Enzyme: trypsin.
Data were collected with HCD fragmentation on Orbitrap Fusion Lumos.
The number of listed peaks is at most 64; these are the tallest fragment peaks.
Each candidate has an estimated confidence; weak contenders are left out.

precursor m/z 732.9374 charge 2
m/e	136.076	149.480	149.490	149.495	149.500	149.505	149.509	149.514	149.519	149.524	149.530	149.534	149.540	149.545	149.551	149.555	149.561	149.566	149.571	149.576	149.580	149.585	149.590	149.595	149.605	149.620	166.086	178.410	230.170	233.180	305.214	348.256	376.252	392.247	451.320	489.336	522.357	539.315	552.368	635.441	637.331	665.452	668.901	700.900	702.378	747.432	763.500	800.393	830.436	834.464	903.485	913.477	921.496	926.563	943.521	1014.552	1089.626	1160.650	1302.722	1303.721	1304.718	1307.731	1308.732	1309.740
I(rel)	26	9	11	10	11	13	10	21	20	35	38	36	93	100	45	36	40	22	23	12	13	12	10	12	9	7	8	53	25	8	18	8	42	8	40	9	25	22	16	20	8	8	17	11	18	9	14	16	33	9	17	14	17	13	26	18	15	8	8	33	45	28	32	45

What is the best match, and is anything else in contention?
1. (+304.21)-AYYQLAK(+304.21): high, 99%

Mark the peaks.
{"136.076": "imm(Y)", "305.214": "intact tag", "348.256": "a1", "376.252": "b1", "451.320": "y1", "522.357": "y2", "539.315": "b2", "635.441": "y3", "702.378": "b3", "763.500": "y4", "830.436": "b4", "926.563": "y5", "943.521": "b5", "1014.552": "b6", "1089.626": "y6"}

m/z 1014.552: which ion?
The peak at m/z 1014.552 belongs to b6, i.e. the first 6 residues (AYYQLA), charge 1+.

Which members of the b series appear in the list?
b1, b2, b3, b4, b5 and b6.

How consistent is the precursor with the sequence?
The calculated m/z equals 732.9389; accordingly, the error equals -2.1 ppm.

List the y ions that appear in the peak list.
y1, y2, y3, y4, y5 and y6.